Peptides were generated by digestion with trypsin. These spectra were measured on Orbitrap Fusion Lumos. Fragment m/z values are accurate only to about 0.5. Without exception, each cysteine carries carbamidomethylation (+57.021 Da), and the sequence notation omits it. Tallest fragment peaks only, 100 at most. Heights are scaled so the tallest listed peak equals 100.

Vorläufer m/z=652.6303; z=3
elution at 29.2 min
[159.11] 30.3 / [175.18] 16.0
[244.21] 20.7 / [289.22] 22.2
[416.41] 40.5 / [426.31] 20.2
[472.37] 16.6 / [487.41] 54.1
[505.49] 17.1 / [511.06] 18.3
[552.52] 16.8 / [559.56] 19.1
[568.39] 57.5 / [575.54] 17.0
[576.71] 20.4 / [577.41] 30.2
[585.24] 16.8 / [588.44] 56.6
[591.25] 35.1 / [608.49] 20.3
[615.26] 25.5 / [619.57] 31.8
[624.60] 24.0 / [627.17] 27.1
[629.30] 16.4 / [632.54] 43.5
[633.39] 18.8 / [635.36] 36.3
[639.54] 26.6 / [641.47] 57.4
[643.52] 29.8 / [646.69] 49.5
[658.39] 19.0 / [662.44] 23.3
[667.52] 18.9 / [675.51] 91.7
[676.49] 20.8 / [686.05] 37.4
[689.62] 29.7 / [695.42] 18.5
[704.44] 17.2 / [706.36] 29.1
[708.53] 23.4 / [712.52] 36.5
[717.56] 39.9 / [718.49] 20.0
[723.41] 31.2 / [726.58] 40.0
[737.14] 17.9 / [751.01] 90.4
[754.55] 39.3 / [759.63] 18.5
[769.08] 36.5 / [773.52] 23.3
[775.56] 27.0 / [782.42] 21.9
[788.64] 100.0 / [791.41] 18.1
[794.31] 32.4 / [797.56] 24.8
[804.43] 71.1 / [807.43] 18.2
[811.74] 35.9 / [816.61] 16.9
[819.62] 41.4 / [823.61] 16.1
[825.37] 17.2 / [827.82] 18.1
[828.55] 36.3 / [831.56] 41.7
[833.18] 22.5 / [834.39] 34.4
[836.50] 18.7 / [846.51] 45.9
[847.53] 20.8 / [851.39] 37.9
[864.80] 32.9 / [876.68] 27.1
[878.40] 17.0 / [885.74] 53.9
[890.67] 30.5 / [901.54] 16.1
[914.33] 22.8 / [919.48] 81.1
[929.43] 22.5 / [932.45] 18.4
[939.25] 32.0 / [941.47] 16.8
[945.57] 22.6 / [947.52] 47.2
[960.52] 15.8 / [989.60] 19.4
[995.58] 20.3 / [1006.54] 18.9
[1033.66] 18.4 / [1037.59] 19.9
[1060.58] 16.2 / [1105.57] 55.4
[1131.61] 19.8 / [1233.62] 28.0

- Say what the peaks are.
  Imm-W = 159.11 | y1+ = 175.18 | y5++ = 244.21 | y4+ = 416.41 | b6++ = 426.31 | y5+ = 487.41 | b8++ = 576.71 | y6+ = 588.44 | b9++ = 641.47 | parent-H2O+++ = 646.69 | y7-NH3+ = 658.39 | y7+ = 675.51 | y7+ isotope = 676.49 | y12++ = 686.05 | b5+ = 723.41 | y13++ = 754.55 | b13-H2O++ = 797.56 | y8+ = 804.43 | y14++ = 811.74 | b6+ = 851.39 | y15++ = 885.74 | y9-H2O+ = 901.54 | y9+ = 919.48 | b7+ = 1037.59 | y10+ = 1105.57 | y11+ = 1233.62

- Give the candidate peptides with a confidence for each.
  {"WFDHHQWDESTAAAVR": "confident, 99%"}